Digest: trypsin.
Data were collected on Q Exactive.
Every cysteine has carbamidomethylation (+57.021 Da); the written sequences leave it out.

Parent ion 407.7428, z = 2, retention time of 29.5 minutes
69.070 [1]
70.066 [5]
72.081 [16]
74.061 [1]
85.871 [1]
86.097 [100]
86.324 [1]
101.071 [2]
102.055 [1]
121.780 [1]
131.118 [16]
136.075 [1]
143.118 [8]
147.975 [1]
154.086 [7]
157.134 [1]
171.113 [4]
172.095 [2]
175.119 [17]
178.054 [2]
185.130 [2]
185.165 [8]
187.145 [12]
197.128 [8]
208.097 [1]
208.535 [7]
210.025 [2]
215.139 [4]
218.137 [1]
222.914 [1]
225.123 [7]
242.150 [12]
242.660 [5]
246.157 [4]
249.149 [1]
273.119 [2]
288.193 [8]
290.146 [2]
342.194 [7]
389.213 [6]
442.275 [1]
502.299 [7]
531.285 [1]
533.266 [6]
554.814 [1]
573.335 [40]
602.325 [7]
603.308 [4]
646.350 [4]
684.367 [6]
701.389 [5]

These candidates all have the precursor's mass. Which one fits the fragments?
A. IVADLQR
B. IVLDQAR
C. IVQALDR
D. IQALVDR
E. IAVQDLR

Chosen: D (IQALVDR). b and y ions that find a matching peak: 4 for A, 4 for B, 4 for C, 7 for D and 4 for E.

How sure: 99%
Fragment assignments:
175.12	y1
290.15	y2
389.21	y3
502.30	y4
573.34	y5
701.39	y6
242.15	b2
273.12	y2-NH3
684.37	y6-NH3
342.19	y6-H2O++
225.12	b2-NH3
157.13	AL-CO internal
185.13	AL internal
72.08	imm(V)
86.10	imm(L/I)
101.07	imm(Q)